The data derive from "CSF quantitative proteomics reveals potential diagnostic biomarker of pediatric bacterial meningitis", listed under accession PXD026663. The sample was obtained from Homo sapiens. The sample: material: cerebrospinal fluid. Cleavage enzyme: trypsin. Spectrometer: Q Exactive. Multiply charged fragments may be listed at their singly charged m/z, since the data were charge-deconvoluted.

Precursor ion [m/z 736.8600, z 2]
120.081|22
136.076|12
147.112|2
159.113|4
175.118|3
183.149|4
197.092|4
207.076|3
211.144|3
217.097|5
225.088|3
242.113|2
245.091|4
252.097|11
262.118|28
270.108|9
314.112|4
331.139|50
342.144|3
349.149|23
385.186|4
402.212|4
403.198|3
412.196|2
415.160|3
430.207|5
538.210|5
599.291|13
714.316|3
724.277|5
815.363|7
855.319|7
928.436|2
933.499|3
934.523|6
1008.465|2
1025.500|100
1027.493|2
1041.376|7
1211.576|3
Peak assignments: 175.118 = y(1) +R, 599.291 = y(5), 714.316 = y(6) +D, 815.363 = y(7) +T, 1025.500 = y(9) +PL, 262.118 = b(2) +FN, 349.149 = b(3) +S, 1008.465 = y(9)-NH3, 245.091 = b(2)-NH3, 331.139 = b(3)-H2O, 430.207 = b(4)-H2O, 183.149 = internal PL-CO, 211.144 = internal PL, 120.081 = immonium F
Leading candidate: FNSVPLTDTGHER - confident, 99%
Modifications: none
Formula: C63H97N19O22
Mass error: -0.1 ppm
Intensity explained: 70%
Protein match: Macrophage colony-stimulating factor 1 (CSF1, P09603)
Position in protein: 471-483
Organism: Homo sapiens